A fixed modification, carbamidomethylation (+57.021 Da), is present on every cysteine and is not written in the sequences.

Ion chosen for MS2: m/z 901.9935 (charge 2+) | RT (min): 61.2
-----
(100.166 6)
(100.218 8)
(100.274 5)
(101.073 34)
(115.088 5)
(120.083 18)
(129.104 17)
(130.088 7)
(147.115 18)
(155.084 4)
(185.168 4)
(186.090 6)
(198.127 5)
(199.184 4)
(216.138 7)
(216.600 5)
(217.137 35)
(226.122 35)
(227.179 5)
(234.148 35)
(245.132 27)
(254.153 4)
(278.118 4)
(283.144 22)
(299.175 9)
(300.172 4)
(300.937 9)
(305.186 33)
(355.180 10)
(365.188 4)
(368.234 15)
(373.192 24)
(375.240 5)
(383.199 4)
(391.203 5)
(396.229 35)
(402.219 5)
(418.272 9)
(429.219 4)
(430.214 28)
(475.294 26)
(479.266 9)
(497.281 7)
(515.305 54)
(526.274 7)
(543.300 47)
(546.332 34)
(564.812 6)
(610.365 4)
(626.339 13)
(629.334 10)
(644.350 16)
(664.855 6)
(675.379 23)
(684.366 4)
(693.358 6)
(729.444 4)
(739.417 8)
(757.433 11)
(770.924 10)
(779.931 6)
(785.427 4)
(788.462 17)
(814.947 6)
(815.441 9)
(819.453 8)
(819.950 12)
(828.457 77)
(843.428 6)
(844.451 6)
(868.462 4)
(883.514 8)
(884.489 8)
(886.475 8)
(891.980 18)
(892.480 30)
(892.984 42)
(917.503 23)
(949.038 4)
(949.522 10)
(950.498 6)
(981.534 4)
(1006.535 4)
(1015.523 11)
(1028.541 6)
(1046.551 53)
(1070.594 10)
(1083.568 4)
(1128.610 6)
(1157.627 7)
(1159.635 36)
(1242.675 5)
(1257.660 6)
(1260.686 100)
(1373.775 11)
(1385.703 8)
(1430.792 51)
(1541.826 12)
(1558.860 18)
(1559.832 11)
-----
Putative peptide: FPQGITIEEIEAGLASK (99%)
Modifications: none
Theoretical neutral mass: 1801.9462 Da
Precursor error: +14.6 ppm
Share of listed intensity explained: 80%
Backbone bonds with an ion: 16 of 16
Neutral mass: 1801.972 Da
Order taken from the database: none
Ion assignments: y1 (147.12), y2 (234.15), y3 (305.19), y4 (418.27), y5 (475.29), y6 (546.33), y7 (675.38), y8 (788.46), y9 (917.50), y10 (1046.55), y11 (1159.64), y12 (1260.69), y13 (1373.78), y14 (1430.79), y15 (1558.86), y15²⁺ (779.93), y16²⁺ (828.46), b2 (245.13), b3 (373.19), b4 (430.21), b5 (543.30), b6 (644.35), b7 (757.43), b8 (886.48), b9 (1015.52), b10 (1128.61), b11 (1257.66), b13 (1385.70), y1-H2O (129.10), y1-NH3 (130.09), y2-H2O (216.14), y10-H2O (1028.54), y12-H2O (1242.68), y15-NH3 (1541.83), y15-H2O²⁺ (770.92), y16-H2O²⁺ (819.45), y16-NH3²⁺ (819.95), b3-H2O (355.18), b5-NH3 (526.27), b6-H2O (626.34), b7-H2O (739.42), b8-H2O (868.46), a2 (217.14), a4 (402.22), a5 (515.31), a7 (729.44), precursor-H2O²⁺ (892.98), int(QG) (186.09), int(PQ-CO) (198.13), int(PQ) (226.12), int(PQG) (283.14), int(QGI) (299.18), int(PQGI) (396.23), int(PQGIT) (497.28), int(PQGITI) (610.37), Imm-Q (101.07), Imm-F (120.08)

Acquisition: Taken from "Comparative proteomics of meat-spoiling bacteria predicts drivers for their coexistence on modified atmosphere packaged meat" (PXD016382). enzyme=trypsin. Instrument = Q Exactive HF-X; fragmentation = HCD.